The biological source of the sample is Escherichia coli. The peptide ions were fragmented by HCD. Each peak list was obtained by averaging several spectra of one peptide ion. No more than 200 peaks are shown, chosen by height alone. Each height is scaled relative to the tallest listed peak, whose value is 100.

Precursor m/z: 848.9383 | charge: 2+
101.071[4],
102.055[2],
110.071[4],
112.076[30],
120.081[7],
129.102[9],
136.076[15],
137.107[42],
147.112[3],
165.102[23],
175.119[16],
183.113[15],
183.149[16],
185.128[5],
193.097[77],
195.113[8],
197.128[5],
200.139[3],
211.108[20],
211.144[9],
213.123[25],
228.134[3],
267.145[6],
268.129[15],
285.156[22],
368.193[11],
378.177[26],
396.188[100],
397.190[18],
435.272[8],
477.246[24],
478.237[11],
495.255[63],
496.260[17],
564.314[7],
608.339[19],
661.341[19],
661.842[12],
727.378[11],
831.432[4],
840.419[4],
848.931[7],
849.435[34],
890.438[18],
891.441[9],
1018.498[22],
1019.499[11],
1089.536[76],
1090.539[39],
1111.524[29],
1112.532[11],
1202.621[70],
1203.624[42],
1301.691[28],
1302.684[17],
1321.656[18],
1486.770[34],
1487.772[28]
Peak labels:
175.12  y1
435.27  y3
564.31  y4
727.38  y5
890.44  y6
1018.50  y7
1089.54  y8
1202.62  y9
1301.69  y10
1486.77  y12
211.11  b2
268.13  b3
396.19  b4
495.26  b5
608.34  b6
193.10  b2-H2O
378.18  b4-H2O
477.25  b5-H2O
112.08  a1
183.11  a2
368.19  a4
840.42  p-NH3++
848.93  p++
185.13  internal IA
200.14  internal QV-CO
228.13  internal QV
285.16  internal GQV
101.07  Imm-Q
102.06  Imm-E
120.08  Imm-F
136.08  Imm-Y
397.19  b4 M+1
496.26  b5 M+1
891.44  y6 M+1
1019.50  y7 M+1
1090.54  y8 M+1
1203.62  y9 M+1
1302.68  y10 M+1
1487.77  y12 M+1
Rank 1: [Acetyl]-PAGQVIAQYYEFLR (secure)
Modified residues: acetylation on the N-terminus | Monoisotopic mass: 1695.8621 Da | Matched intensity: 77%